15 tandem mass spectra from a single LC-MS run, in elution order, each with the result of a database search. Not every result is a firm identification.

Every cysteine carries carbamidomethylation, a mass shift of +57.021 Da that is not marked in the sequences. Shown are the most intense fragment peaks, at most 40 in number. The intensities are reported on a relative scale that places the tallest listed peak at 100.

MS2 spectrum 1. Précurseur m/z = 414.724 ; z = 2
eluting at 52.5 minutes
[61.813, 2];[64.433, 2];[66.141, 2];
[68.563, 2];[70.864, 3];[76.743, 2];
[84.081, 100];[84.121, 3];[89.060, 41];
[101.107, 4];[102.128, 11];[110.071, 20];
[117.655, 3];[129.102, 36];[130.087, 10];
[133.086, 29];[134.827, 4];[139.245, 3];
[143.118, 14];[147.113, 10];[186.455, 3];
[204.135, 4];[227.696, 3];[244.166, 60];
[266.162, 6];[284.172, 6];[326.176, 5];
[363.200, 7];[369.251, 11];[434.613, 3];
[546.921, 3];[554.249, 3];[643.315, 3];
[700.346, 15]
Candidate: KGMEVHK
ID confidence: likely
Observed mass: 827.433 Da
Fragment ions: K-NH3 immonium at 84.08, a1 at 101.11, H immonium at 110.07, y1-H2O at 129.10, y1-NH3 at 130.09, y1 at 147.11, y2-H2O at 266.16, y2 at 284.17, y5 at 643.32, y6 at 700.35

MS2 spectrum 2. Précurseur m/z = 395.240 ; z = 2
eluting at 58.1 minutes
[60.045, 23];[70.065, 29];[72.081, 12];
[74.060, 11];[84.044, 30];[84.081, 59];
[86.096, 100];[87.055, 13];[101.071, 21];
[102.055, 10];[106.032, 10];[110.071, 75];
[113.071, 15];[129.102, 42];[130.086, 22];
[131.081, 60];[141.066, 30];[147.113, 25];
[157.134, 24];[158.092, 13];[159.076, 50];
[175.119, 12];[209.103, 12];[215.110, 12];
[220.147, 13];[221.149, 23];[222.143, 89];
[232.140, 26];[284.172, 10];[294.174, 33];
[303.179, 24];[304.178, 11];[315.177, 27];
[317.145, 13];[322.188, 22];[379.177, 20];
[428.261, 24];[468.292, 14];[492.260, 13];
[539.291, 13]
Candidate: LAHALHK
ID confidence: possible
Observed mass: 788.465 Da
Fragment ions: K-NH3 immonium at 84.08, L/I immonium at 86.10, H immonium at 110.07, y1-H2O at 129.10, y1-NH3 at 130.09, y1 at 147.11, a2 at 157.13, y2 at 284.17, y5^2 at 303.18, b3-H2O at 304.18, b3 at 322.19, y4 at 468.29

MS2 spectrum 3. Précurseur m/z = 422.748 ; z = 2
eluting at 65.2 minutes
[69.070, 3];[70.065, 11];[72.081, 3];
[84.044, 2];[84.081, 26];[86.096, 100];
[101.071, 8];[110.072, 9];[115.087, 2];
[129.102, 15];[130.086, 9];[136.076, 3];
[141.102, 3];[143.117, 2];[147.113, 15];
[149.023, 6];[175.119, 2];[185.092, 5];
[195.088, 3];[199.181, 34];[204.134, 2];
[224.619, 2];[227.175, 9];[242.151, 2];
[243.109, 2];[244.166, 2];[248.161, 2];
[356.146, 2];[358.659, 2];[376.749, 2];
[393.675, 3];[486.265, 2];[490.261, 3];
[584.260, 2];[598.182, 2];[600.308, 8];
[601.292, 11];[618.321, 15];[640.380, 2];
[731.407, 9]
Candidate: ILQNQTK
ID confidence: probable
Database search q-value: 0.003
Taxon: Helicobacter pylori
Observed mass: 843.481 Da
Fragment ions: Q-NH3 immonium at 84.04, K-NH3 immonium at 84.08, L/I immonium at 86.10, Q immonium at 101.07, y1-H2O at 129.10, y1-NH3 at 130.09, y1 at 147.11, a2 at 199.18, b2 at 227.18, LQ internal at 242.15, QN internal at 243.11, y2 at 248.16, y4 at 490.26, y5-H2O at 600.31, y5-NH3 at 601.29, y5 at 618.32, y6 at 731.41

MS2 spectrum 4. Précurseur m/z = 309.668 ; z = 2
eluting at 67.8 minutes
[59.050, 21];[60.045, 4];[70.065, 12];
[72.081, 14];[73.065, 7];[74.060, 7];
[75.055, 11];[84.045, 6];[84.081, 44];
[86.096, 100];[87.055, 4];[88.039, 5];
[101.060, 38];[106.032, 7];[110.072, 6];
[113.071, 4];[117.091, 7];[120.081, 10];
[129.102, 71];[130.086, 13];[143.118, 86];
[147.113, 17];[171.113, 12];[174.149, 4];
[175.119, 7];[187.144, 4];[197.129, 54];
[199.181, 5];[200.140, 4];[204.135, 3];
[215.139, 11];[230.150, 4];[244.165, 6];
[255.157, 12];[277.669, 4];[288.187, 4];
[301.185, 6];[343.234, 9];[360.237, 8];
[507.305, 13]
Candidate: not identified
Observed mass: 617.321 Da

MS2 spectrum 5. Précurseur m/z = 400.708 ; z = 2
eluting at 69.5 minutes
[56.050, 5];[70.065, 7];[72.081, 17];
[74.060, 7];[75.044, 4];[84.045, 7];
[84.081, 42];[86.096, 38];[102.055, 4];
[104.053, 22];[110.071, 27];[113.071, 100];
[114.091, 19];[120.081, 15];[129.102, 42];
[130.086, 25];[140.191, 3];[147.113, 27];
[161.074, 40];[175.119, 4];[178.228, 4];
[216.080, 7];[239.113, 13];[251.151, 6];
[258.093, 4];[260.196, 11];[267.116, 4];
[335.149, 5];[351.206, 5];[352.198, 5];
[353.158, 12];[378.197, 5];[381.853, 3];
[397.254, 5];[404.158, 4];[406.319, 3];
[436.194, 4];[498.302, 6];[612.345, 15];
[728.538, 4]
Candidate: unknown
Observed mass: 799.401 Da

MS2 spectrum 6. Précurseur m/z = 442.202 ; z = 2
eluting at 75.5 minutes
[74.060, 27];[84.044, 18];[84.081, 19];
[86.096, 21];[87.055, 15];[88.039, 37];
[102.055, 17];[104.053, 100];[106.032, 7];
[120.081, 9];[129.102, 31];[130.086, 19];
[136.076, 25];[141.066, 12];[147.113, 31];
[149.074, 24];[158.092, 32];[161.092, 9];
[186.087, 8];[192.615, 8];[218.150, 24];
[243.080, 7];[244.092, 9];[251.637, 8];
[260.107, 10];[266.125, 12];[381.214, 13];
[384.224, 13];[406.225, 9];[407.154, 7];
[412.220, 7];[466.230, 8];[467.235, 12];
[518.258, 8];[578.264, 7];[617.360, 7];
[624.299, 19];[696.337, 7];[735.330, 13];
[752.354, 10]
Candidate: MQNEYAK
ID confidence: probable
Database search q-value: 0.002
Observed mass: 882.389 Da
Fragment ions: E-H2O immonium at 84.04, K-NH3 immonium at 84.08, N immonium at 87.06, E immonium at 102.06, M immonium at 104.05, y1-H2O at 129.10, y1-NH3 at 130.09, Y immonium at 136.08, y1 at 147.11, y2 at 218.15, b2-NH3 at 243.08, b2 at 260.11, y3 at 381.21, NEY internal at 407.15, y5 at 624.30, y6-NH3 at 735.33, y6 at 752.35

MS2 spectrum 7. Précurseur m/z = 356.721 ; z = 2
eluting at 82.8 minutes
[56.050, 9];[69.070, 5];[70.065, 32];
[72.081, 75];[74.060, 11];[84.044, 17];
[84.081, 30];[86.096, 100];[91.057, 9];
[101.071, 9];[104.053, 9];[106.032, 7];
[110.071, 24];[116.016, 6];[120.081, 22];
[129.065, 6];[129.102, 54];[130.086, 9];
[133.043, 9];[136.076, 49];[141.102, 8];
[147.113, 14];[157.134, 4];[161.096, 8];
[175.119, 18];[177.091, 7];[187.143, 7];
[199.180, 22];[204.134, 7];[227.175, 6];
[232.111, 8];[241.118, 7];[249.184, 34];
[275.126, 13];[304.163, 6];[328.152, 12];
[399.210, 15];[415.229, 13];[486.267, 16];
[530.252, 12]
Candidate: IIAPNGK
ID confidence: possible
Observed mass: 711.427 Da
Fragment ions: P immonium at 70.07, K-NH3 immonium at 84.08, L/I immonium at 86.10, y1-H2O at 129.10, y1-NH3 at 130.09, y1 at 147.11, a2 at 199.18, y2 at 204.13, b2 at 227.18, y4 at 415.23, y5 at 486.27

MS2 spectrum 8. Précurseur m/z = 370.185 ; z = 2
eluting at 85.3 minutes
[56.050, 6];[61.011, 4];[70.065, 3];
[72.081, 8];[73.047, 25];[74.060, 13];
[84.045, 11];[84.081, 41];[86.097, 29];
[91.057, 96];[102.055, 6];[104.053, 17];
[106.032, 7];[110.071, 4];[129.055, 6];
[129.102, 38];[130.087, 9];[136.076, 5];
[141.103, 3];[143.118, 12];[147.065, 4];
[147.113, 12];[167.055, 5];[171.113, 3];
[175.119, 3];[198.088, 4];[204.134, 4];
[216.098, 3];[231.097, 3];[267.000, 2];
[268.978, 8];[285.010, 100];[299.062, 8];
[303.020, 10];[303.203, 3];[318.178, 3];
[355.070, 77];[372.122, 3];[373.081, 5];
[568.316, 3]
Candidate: unassigned
Observed mass: 738.355 Da

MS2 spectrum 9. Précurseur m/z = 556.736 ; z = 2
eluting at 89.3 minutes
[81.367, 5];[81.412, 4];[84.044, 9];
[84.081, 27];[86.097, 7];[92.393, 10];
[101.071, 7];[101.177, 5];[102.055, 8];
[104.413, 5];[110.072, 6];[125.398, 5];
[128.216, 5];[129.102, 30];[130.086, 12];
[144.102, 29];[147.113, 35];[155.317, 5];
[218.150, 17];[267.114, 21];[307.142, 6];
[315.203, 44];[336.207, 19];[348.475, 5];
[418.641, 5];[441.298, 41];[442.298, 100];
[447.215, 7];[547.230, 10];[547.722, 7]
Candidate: no confident match
Observed mass: 1111.457 Da

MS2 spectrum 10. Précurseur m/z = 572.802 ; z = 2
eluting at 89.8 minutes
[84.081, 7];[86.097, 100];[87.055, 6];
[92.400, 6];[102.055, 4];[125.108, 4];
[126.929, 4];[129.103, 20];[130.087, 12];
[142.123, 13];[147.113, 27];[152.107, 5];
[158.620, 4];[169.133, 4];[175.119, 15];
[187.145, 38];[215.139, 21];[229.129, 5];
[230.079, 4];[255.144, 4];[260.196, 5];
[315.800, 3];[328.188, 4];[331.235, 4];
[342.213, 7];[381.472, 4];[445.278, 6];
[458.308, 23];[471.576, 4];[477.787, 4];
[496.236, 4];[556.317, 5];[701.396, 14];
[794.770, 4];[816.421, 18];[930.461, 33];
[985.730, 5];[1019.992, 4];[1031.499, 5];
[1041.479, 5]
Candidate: LTNDQQNAIK
ID confidence: confident
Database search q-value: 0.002
Observed mass: 1143.589 Da
Fragment ions: K-NH3 immonium at 84.08, L/I immonium at 86.10, N immonium at 87.06, y1-H2O at 129.10, y1-NH3 at 130.09, y1 at 147.11, a2 at 187.15, b2 at 215.14, ND internal at 230.08, y2 at 260.20, y3 at 331.24, y4 at 445.28, y5-NH3 at 556.32, y6 at 701.40, y7 at 816.42, y8 at 930.46

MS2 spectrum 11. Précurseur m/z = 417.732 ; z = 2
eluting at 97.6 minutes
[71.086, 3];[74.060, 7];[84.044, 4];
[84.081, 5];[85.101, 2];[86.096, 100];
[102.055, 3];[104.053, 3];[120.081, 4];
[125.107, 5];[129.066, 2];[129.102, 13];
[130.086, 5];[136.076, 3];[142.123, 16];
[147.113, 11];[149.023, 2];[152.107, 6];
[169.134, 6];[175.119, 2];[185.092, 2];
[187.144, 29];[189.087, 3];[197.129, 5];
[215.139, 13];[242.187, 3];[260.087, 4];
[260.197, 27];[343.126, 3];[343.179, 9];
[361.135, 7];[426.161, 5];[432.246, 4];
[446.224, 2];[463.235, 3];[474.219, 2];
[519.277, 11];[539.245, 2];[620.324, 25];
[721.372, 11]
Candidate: LTTSGDLK
ID confidence: confident
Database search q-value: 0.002
Taxon: Helicobacter pylori
Observed mass: 833.449 Da
Fragment ions: T immonium at 74.06, K-NH3 immonium at 84.08, L/I immonium at 86.10, y1-H2O at 129.10, y1-NH3 at 130.09, y1 at 147.11, a2 at 187.14, TS internal at 189.09, b2-H2O at 197.13, b2 at 215.14, y2-H2O at 242.19, SGD internal at 260.09, y2 at 260.20, TSGD internal at 361.14, y4 at 432.25, y5 at 519.28, y6 at 620.32, y7 at 721.37

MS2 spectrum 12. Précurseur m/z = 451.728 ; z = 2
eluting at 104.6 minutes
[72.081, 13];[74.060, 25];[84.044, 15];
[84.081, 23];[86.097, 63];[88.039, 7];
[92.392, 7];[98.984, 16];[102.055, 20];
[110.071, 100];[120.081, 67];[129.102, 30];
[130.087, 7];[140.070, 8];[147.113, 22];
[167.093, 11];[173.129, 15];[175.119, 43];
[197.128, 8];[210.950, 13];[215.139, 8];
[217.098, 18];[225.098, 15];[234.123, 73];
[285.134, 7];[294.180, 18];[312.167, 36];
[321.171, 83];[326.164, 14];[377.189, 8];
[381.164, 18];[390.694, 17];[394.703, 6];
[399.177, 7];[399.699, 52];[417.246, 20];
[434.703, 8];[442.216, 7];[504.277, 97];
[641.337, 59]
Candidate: NFHSLER
ID confidence: probable
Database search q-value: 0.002
Taxon: Helicobacter pylori
Observed mass: 901.441 Da
Fragment ions: E-H2O immonium at 84.04, L/I immonium at 86.10, E immonium at 102.06, H immonium at 110.07, F immonium at 120.08, y1 at 175.12, HS internal at 225.10, a2 at 234.12, FH internal at 285.13, y5-H2O^2 at 312.17, y5^2 at 321.17, b3-H2O at 381.16, y6^2 at 394.70, b3 at 399.18, y3 at 417.25, y4 at 504.28, y5 at 641.34

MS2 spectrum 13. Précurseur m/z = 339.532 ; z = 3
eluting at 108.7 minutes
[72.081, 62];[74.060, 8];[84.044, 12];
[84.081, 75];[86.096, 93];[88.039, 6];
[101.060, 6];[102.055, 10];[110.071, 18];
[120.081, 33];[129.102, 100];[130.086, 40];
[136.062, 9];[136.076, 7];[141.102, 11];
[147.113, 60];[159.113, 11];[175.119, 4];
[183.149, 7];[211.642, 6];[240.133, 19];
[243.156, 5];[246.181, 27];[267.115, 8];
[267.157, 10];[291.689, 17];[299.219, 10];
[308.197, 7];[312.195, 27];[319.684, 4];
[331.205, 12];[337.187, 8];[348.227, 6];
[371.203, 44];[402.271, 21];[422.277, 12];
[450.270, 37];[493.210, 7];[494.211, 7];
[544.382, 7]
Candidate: unassigned
Observed mass: 1015.574 Da

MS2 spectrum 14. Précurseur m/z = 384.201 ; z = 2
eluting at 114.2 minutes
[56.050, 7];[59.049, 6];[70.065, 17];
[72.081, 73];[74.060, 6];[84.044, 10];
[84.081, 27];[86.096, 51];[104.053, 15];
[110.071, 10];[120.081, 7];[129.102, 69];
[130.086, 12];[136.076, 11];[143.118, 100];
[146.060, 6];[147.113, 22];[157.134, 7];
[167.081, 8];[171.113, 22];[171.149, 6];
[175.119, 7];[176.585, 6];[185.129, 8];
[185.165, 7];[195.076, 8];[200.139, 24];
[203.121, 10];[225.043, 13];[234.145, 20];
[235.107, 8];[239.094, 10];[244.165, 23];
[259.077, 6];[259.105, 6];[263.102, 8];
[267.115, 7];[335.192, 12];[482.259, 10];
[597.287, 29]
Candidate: AVDFTSK
ID confidence: probable
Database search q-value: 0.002
Observed mass: 766.387 Da
Fragment ions: V immonium at 72.08, T immonium at 74.06, K-NH3 immonium at 84.08, F immonium at 120.08, y1-H2O at 129.10, y1-NH3 at 130.09, a2 at 143.12, y1 at 147.11, b2 at 171.11, y2 at 234.15, DF-CO internal at 235.11, DF internal at 263.10, y3 at 335.19, y4 at 482.26, y5 at 597.29

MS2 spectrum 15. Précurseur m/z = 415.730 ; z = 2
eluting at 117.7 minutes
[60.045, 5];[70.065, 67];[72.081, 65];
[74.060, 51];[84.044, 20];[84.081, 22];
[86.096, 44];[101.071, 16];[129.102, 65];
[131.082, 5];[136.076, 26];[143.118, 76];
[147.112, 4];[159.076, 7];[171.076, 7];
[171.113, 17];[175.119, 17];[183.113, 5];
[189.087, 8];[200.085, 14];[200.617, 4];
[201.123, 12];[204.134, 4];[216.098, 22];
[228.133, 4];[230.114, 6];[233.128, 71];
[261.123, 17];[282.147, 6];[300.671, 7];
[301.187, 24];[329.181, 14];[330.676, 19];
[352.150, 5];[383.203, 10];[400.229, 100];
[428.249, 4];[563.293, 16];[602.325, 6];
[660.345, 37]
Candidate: AVPYPQR
ID confidence: possible
Observed mass: 829.445 Da
Fragment ions: P immonium at 70.07, V immonium at 72.08, Q-NH3 immonium at 84.04, Q immonium at 101.07, Y immonium at 136.08, a2 at 143.12, b2 at 171.11, y1 at 175.12, PY-CO internal at 233.13, PY internal at 261.12, y4^2 at 282.15, y5^2 at 330.68, y3-NH3 at 383.20, y3 at 400.23, y4 at 563.29, y5 at 660.35

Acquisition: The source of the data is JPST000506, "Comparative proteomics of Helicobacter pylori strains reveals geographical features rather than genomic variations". Proteins were subjected to digestion with trypsin.